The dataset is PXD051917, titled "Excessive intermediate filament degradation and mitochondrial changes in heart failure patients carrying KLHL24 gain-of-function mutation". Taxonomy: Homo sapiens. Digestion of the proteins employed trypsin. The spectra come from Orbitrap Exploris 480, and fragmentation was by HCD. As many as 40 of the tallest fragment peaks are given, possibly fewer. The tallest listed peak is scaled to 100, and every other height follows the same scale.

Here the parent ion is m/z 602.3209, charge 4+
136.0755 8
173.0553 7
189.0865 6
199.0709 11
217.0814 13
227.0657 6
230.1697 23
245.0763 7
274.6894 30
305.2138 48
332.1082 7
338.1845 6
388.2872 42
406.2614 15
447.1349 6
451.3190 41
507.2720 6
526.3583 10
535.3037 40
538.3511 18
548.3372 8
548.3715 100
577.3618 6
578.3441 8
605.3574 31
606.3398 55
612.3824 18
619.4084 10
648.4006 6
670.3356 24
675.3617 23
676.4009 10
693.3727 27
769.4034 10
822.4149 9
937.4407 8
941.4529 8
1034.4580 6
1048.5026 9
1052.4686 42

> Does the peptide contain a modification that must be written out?
Yes, list a TMTpro tag on the N-terminus, a TMTpro tag on K11 and a TMTpro tag on K14.

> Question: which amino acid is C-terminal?
Lysine, written K.

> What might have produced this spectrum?
(tmtpro)-TEASEDDMGDK(tmtpro)APK(tmtpro) (confidence 0.99)

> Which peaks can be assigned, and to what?
y1 at 451.3190 | y2 at 548.3715 | y2(2+) at 274.6894 | y3 at 619.4084 | y4(2+) at 526.3583 | y6(2+) at 612.3824 | b1 at 406.2614 | b2 at 535.3037 | b3 at 606.3398 | b4 at 693.3727 | b5 at 822.4149 | b6 at 937.4407 | b7 at 1052.4686 | b4-18 at 675.3617 | b7-18 at 1034.4580 | a3 at 578.3441 | int. GD at 173.0553 | int. SE-28 at 189.0865 | int. SE-18 at 199.0709 | int. SE at 217.0814 | int. ED-18 at 227.0657 | int. ED at 245.0763 | int. SED at 332.1082 | int. SEDD at 447.1349 | int. DK(tmtpro) at 548.3372 | int. GDK(tmtpro) at 605.3574 | cleaved tag at 305.2138